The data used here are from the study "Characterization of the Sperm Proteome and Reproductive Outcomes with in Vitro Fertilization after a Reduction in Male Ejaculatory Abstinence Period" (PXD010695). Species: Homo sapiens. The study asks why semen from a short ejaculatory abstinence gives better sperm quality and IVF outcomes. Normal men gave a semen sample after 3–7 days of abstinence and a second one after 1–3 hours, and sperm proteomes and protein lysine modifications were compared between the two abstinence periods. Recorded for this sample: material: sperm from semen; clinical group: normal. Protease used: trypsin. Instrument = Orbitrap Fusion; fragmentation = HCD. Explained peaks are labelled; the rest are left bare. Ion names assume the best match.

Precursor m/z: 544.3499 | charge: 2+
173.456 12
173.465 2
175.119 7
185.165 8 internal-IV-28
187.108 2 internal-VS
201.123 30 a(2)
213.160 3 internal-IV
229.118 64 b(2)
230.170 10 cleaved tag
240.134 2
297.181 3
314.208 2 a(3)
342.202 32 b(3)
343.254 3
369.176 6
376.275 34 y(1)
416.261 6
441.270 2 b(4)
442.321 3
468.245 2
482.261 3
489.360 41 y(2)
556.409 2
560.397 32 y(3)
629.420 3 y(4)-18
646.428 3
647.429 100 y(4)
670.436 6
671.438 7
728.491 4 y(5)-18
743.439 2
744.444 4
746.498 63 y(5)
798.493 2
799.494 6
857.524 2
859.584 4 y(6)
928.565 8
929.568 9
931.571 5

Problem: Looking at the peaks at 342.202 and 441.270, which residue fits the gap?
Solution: The gap is 99.068, which matches valine (V), residue mass 99.068.

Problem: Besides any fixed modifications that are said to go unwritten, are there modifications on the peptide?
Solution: Affirmative: a TMT 6/10/11-plex tag on K8.

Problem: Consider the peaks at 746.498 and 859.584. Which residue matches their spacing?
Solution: The separation is 113.086, consistent with leucine or isoleucine (L/I) at residue mass 113.084.

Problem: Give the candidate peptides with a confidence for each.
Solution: DLIVSALK[+229.1629]
Confidence in the match: 99%

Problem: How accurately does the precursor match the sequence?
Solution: Error +0.1 ppm vs. calculated m/z 544.3499.

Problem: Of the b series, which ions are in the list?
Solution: b2, b3 and b4.